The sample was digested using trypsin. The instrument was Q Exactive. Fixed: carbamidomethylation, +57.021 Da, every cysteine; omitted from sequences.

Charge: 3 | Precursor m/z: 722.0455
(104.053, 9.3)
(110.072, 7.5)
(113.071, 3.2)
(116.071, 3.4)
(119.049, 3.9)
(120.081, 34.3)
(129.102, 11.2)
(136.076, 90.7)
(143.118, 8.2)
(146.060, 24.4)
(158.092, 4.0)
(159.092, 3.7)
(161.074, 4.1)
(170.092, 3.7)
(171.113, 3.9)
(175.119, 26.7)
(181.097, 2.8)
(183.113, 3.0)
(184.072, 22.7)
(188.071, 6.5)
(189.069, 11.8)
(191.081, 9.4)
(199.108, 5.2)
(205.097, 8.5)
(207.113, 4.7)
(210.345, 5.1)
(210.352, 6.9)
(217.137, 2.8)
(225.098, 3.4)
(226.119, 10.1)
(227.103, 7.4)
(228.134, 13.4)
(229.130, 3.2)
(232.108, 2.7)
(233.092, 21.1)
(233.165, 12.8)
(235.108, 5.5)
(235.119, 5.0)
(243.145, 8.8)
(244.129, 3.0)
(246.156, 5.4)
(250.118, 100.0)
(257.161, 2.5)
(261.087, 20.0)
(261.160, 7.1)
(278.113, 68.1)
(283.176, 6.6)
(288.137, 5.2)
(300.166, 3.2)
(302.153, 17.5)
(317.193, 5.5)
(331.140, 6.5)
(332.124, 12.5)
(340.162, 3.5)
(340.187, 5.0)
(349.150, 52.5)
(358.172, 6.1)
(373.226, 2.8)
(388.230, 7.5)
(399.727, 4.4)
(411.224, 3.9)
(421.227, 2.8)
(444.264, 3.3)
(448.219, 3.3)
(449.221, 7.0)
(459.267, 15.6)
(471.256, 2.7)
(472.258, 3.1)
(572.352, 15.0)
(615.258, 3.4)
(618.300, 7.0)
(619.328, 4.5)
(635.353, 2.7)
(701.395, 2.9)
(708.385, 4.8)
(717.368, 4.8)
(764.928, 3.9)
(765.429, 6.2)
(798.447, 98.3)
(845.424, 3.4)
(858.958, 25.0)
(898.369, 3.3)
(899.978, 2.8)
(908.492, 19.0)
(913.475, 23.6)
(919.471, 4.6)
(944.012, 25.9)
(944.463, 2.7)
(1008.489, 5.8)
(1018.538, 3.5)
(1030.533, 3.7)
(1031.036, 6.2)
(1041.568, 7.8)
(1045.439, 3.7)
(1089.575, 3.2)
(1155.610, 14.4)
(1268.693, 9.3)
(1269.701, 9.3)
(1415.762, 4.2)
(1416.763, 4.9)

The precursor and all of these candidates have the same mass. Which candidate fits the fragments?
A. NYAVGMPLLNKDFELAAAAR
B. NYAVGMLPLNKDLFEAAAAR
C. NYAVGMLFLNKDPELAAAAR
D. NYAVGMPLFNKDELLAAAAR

Option: C; peptide: NYAVGMLFLNKDPELAAAAR. Matched b and y ion counts: 14 for A, 14 for B, 22 for C and 13 for D.

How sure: secure, 99%
Fragment matches: {"250.118": "a(2)", "798.447": "y(8)", "136.076": "imm(Y)", "278.113": "b(2)", "349.150": "b(3)", "120.081": "imm(F)", "175.119": "y(1)", "944.012": "y(18)^2", "858.958": "y(16)^2", "913.475": "y(9)", "261.087": "b(2)-NH3", "908.492": "y(17)^2", "302.153": "internal GML", "459.267": "y(5)", "572.352": "y(6)", "1155.610": "y(11)", "228.134": "internal LN", "233.165": "internal LF-CO", "332.124": "b(3)-NH3", "189.069": "internal GM", "1269.701": "y(12)+i", "104.053": "imm(M)", "1268.693": "y(12)", "243.145": "internal NK", "143.118": "internal AV-CO", "1041.568": "y(10)", "388.230": "y(4)", "227.103": "internal PE", "261.160": "internal LF", "449.221": "internal GMLF", "331.140": "b(3)-H2O", "765.429": "y(14)^2+i", "358.172": "internal NKD", "317.193": "y(3)", "235.108": "internal YA", "246.156": "y(2)", "288.137": "internal VGM", "199.108": "internal PE-CO", "340.187": "internal PEL", "1416.763": "y(13)+i", "708.385": "y(13)^2", "207.113": "internal YA-CO", "399.727": "y(8)^2", "1415.762": "y(13)", "161.074": "internal GM-CO", "158.092": "y(1)-NH3", "171.113": "internal AV", "411.224": "internal PELA", "764.928": "y(14)^2", "448.219": "b(4)", "229.130": "y(2)-NH3", "300.166": "y(3)-NH3", "244.129": "internal KD", "701.395": "y(7)", "899.978": "y(17)-NH3^2", "471.256": "internal LNKD"}